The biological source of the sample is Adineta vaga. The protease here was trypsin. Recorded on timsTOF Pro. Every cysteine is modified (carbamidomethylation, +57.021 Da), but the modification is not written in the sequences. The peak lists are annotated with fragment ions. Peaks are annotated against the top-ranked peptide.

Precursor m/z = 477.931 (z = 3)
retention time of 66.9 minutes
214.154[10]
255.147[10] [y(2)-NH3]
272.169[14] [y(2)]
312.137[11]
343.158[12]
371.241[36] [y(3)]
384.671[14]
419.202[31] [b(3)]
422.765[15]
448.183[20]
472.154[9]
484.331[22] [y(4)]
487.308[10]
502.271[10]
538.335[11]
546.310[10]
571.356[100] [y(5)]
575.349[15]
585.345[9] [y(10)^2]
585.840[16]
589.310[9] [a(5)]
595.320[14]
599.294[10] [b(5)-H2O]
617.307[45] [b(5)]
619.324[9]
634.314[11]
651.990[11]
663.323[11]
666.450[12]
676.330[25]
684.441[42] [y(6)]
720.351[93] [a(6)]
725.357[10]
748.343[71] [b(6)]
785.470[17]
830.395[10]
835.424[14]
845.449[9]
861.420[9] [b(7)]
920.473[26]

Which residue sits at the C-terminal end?
Arginine, R.

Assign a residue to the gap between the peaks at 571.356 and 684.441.
Here the gap is 113.085, a match for leucine or isoleucine (L/I) with its residue mass of 113.084.

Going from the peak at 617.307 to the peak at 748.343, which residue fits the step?
The residue mass of methionine (M) is 131.040, which matches the gap of 131.036.

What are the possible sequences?
DFRPTMLSIVPR (confidence 99%)